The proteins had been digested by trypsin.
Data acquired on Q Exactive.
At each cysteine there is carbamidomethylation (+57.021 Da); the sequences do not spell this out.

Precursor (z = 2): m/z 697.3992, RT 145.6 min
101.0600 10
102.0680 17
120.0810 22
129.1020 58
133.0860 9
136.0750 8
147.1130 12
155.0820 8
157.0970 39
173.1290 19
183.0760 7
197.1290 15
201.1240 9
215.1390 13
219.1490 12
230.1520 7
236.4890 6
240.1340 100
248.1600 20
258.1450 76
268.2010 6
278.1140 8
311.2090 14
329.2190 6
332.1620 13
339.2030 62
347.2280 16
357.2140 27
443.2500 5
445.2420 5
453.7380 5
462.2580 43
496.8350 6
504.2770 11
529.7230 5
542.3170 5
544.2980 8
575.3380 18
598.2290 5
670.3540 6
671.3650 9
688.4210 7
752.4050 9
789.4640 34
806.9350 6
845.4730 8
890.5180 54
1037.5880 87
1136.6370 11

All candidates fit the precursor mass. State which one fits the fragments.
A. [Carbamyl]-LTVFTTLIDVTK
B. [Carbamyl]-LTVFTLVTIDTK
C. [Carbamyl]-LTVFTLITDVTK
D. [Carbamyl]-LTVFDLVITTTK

Option A: [Carbamyl]-LTVFTTLIDVTK. Matched b and y ion counts: 14 for A, 10 for B, 12 for C and 9 for D.

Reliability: 90%
Identified fragments: 240.1340 b2-18; 1037.5880 y9; 258.1450 b2; 339.2030 b3-18; 129.1020 a1; 890.5180 y8; 462.2580 y4; 157.0970 b1; 789.4640 y7; 357.2140 b3; 120.0810 imm. F; 248.1600 y2; 173.1290 internal TV-28; 575.3380 y5; 347.2280 y3; 197.1290 internal TL-18; 215.1390 internal TL; 147.1130 y1; 1136.6370 y10; 504.2770 b4; 201.1240 internal TV; 230.1520 a2; 688.4210 y6; 329.2190 a3; 443.2500 internal TLID